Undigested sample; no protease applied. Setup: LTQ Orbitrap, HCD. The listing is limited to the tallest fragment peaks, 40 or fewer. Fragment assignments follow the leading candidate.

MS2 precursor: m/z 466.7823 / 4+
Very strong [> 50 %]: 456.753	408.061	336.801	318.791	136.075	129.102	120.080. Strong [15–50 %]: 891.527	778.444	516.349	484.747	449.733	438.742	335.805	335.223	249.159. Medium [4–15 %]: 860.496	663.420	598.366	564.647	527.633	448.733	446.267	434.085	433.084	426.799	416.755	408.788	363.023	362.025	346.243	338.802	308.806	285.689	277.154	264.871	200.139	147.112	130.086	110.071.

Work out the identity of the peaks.
147.112 y1 | 346.243 y3 | 516.349 y5 | 663.420 y6 | 778.444 y7 | 891.527 y8 | 446.267 y8^2+ | 598.366 b6 | 860.496 b8 | 129.102 y1-H2O | 130.086 y1-NH3 | 120.080 Imm-F | 136.075 Imm-Y

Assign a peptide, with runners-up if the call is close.
1. GKKGNLVYIIDFGLAKK (0.99)